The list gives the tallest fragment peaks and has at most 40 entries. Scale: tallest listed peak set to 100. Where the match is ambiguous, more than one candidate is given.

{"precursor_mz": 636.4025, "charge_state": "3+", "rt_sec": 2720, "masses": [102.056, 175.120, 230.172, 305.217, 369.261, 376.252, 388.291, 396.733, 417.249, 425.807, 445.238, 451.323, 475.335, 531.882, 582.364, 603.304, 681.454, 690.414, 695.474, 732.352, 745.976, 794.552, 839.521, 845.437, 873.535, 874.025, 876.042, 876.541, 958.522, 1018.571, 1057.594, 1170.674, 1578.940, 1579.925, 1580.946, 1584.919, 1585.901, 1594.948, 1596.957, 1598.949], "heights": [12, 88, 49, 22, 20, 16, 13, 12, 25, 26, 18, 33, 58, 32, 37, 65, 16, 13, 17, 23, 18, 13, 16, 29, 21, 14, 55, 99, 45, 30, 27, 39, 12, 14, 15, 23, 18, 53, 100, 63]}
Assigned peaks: {"175.12": "y1", "417.25": "y3", "603.30": "y5", "732.35": "y6", "845.44": "y7", "958.52": "y8", "1057.59": "y9", "1170.67": "y10", "369.26": "b1++", "425.81": "b2++", "475.34": "b3++", "531.88": "b4++", "681.45": "b7++", "745.98": "b8++", "102.06": "immonium E", "305.22": "tag ion"}
Call: (tmtpro)-K(tmtpro)LVILEGELER (confidence 0.99)
Formula: C74[13C]14H153N17[15N]4O24 | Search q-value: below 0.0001 | Source protein: Tropomyosin beta chain (Tpm2, P58774) | Protein's organism: Mus musculus | Precursor neutral mass: 1906.186 Da | Residues the ladder does not order: L9-E10

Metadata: The analysed material came from Mus musculus. Sample details: material: medial prefrontal cortex. Digestion: trypsin. Run on Orbitrap Fusion Lumos.